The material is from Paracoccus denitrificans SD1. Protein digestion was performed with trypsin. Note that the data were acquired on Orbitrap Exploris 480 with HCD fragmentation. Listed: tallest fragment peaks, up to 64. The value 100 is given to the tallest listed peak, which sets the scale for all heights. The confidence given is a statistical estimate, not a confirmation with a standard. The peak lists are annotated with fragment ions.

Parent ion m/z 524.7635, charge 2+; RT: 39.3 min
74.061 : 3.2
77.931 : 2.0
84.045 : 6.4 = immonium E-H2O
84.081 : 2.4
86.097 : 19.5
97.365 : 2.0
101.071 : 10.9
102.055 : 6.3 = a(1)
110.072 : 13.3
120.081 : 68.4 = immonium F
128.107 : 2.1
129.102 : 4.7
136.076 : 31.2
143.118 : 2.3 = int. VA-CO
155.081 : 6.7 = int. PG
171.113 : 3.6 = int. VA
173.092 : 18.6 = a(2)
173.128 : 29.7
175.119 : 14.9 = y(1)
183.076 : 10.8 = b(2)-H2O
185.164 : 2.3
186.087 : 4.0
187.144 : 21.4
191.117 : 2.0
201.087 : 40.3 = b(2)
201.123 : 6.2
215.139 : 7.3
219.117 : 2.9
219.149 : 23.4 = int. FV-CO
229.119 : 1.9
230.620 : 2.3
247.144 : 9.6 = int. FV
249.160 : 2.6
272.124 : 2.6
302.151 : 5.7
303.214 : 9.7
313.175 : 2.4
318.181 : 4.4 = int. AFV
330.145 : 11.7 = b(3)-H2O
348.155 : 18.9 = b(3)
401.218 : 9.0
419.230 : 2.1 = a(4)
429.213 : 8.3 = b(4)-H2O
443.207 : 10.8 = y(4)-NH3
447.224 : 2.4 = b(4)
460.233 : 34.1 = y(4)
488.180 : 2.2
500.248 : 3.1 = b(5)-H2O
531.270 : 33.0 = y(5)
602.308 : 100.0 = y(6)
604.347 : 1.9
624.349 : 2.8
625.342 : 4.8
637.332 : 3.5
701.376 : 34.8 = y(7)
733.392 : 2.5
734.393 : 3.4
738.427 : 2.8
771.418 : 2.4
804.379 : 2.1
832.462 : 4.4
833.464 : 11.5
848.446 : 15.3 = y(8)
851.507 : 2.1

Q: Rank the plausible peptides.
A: EAFVAAPGMR - 0.99